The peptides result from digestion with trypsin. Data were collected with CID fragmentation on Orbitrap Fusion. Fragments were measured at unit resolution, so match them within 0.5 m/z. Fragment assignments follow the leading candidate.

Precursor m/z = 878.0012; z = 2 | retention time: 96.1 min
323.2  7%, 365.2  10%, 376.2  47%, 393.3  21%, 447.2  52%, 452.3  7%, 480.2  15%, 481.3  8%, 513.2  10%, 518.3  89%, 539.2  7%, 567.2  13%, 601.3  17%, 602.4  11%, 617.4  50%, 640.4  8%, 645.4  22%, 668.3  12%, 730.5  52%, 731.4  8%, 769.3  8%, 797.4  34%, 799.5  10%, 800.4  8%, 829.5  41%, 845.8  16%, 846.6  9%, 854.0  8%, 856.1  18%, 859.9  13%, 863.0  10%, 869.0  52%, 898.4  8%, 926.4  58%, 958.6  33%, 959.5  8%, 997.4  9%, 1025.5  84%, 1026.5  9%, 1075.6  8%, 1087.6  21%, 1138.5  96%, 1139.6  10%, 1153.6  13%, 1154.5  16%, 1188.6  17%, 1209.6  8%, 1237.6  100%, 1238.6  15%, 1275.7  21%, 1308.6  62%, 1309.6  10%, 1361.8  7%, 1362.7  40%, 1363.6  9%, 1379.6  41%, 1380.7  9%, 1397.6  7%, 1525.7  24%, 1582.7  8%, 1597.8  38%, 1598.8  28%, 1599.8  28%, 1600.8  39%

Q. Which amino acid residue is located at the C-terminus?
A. K (lysine).

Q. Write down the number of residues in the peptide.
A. A total of 12 residues.

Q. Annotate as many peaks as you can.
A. 376.2 y1 +K(tmt); 447.2 y2 +A; 518.3 y3 +A; 617.4 y4 +V; 730.5 y5 +L; 829.5 y6 +V; 958.6 y7 +E; 1087.6 y8 +E; 1188.6 y9 +T; 1275.7 y10 +S; 1362.7 y11 +S; 393.3 b1 +(tmt)-Y; 480.2 b2 +S; 567.2 b3 +S; 668.3 b4 +T; 797.4 b5 +E; 926.4 b6 +E; 1025.5 b7 +V; 1138.5 b8 +L; 1237.6 b9 +V; 1308.6 b10 +A; 1379.6 b11 +A; 1361.8 b11-H2O; 365.2 a1; 452.3 a2; 539.2 a3; 640.4 a4; 769.3 a5; 898.4 a6; 1209.6 a9; 869.0 parent-H2O 2+; 731.4 y5 13C; 959.5 y7 13C; 1026.5 b7 13C; 1139.6 b8 13C; 1238.6 b9 13C; 1309.6 b10 13C; 1363.6 y11 13C; 1380.7 b11 13C

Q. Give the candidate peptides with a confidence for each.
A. (tmt)-YSSTEEVLVAAK(tmt)
Conf.: almost certain
Also possible: n/a

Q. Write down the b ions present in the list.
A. b1, b2, b3, b4, b5, b6, b7, b8, b9, b10 and b11.

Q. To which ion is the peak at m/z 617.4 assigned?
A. m/z 617.4 corresponds to y4, i.e. the last 4 residues (VAAK), charge 1+.

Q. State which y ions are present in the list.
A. y1, y2, y3, y4, y5, y6, y7, y8, y9, y10 and y11.

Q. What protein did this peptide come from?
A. Integrin alpha-1 (ITGA1, P56199), residues 227 to 238.